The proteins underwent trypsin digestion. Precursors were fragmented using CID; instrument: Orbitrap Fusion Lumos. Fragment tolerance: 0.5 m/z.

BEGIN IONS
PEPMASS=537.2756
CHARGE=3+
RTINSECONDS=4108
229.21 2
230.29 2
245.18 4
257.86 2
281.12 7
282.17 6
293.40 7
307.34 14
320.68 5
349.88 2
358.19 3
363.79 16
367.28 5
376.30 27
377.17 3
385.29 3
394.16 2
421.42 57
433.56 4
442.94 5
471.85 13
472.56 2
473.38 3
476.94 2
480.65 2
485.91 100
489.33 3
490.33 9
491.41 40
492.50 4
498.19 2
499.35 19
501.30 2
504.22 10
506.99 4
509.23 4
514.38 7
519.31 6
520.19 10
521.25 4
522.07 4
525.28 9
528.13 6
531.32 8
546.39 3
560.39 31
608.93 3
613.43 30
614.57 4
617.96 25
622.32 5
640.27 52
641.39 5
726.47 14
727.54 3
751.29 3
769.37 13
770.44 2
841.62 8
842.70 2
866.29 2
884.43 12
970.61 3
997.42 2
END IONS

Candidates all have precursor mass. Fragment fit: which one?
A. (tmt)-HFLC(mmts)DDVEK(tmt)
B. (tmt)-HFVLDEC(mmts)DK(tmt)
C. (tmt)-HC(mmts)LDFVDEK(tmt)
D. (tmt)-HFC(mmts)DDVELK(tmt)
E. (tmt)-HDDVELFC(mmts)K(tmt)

B ((tmt)-HFVLDEC(mmts)DK(tmt)).

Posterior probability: 99%
Fragment assignments: y1 = 376.30 | y2 = 491.41 | y3 = 640.27 | y3(2+) = 320.68 | y4 = 769.37 | y4(2+) = 385.29 | y5 = 884.43 | y5(2+) = 442.94 | y6 = 997.42 | y6(2+) = 499.35 | b1 = 367.28 | b2 = 514.38 | b3 = 613.43 | b3(2+) = 307.34 | b4 = 726.47 | b4(2+) = 363.79 | b5 = 841.62 | b5(2+) = 421.42 | b6 = 970.61 | b6(2+) = 485.91 | b7(2+) = 560.39 | b8(2+) = 617.96 | y2-H2O = 473.38 | y6-H2O(2+) = 490.33 | y1 isotope = 377.17 | y2 isotope = 492.50 | b3 isotope = 614.57 | y3 isotope = 641.39 | b4 isotope = 727.54 | y4 isotope = 770.44 | b5 isotope = 842.70